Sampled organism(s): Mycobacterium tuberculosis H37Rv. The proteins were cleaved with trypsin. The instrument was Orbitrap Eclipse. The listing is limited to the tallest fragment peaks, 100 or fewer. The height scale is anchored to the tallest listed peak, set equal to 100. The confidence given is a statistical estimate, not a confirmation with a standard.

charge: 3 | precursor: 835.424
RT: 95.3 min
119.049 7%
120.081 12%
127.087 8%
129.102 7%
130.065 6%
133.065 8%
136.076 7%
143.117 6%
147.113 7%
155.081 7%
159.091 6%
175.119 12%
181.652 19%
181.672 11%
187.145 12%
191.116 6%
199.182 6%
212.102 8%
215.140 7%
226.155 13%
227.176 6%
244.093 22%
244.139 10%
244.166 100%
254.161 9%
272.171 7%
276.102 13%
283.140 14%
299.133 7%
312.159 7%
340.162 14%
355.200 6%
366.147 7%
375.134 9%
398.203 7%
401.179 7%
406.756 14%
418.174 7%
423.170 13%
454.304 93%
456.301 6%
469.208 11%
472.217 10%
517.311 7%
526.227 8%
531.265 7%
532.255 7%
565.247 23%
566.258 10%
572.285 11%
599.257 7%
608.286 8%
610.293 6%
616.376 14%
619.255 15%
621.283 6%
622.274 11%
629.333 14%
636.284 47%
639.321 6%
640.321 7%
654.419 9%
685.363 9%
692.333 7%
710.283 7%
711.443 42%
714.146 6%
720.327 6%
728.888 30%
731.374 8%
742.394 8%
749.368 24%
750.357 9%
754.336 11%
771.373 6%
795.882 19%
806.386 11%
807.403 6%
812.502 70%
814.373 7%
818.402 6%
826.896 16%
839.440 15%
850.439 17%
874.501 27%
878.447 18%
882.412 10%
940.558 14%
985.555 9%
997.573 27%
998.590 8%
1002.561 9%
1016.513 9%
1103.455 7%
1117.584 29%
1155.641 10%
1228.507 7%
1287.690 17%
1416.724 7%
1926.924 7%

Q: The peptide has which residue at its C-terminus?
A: K (lysine).

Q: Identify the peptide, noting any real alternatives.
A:
* AFM(+15.99)QAAIGPGQEGLDQYGSIPLPK | 0.99

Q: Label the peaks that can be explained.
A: Imm-F (120.081), y(1)-18 (129.102), Imm-Y (136.076), y(1) (147.113), a(2) (191.116), internal GPG (212.102), y(2)-18 (226.155), y(2) (244.166), internal PGQ (283.140), internal GPGQ (340.162), internal GSIP (355.200), b(3) (366.147), internal M(+15.99)QAA (418.174), internal FM(+15.99)Q (423.170), y(4) (454.304), b(5) (565.247), b(6)-64 (572.285), a(6) (608.286), b(6)-17 (619.255), b(6) (636.284), y(6) (654.419), b(7)-64 (685.363), y(7) (711.443), b(7) (749.368), b(8) (806.386), b(9)-64 (839.440), y(8) (874.501), y(17)^2 (878.447), y(9) (1002.561), y(10) (1117.584), y(12) (1287.690), y(13) (1416.724)
Probable second peptide in the scan: GADMVFVTAGEGGGTGTGGAPVVASIAR (3+, m/z 835.75): y(1) (175.119), b(3) (244.093), b(4) (375.134), y(5) (517.311), y(6) (616.376), y(8) (812.502), y(10) (940.558), y(11) (997.573), y(13) (1155.641)